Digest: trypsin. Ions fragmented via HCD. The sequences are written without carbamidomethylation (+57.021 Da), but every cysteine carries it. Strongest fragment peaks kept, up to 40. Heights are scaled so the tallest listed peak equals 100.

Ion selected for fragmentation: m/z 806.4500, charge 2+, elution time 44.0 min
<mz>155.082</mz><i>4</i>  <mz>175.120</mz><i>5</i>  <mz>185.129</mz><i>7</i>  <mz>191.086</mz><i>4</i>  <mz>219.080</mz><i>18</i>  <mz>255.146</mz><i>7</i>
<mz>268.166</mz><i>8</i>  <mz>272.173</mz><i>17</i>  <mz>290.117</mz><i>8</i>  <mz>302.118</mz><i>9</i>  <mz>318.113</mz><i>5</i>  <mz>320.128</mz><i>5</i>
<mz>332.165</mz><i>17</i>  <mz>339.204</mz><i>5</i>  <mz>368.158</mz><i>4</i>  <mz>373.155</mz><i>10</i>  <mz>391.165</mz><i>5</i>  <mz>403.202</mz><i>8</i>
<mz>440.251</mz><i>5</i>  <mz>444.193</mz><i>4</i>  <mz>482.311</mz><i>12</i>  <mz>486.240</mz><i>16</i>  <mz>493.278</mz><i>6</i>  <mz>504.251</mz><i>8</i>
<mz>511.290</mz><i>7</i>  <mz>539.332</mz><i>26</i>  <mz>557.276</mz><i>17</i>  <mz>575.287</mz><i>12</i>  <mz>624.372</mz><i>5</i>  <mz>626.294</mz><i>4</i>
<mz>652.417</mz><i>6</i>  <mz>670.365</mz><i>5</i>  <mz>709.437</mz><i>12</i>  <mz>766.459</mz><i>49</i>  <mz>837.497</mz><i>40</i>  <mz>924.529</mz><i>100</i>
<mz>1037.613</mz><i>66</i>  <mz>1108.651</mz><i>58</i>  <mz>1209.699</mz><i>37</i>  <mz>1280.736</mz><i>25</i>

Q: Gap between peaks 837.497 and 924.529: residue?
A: The spacing of 87.032 matches serine (S), whose residue mass is 87.032.

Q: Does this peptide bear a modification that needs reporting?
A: Yes, as follows: oxidation on M3.

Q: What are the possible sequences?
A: LAM[Oxidation]ATALSAGGLGPLPR (near certain, 99%)

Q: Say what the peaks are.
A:
y1	175.120
y2	272.173
y4	482.311
y5	539.332
y6	652.417
y7	709.437
y8	766.459
y9	837.497
y10	924.529
y11	1037.613
y12	1108.651
y13	1209.699
y14	1280.736
b2	185.129
b3	332.165
b4	403.202
b5	504.251
b6	575.287
y2-NH3	255.146
b3-CH4SO	268.166
b4-CH4SO	339.204
b5-CH4SO	440.251
b5-H2O	486.240
b6-CH4SO	511.290
b6-H2O	557.276
b7-CH4SO	624.372
b7-H2O	670.365
internal GP	155.082
internal AM[Oxidation]-CO	191.086
internal AM[Oxidation]	219.080
internal AM[Oxidation]A	290.117
internal M[Oxidation]AT-H2O	302.118
internal M[Oxidation]AT	320.128
internal AM[Oxidation]AT	391.165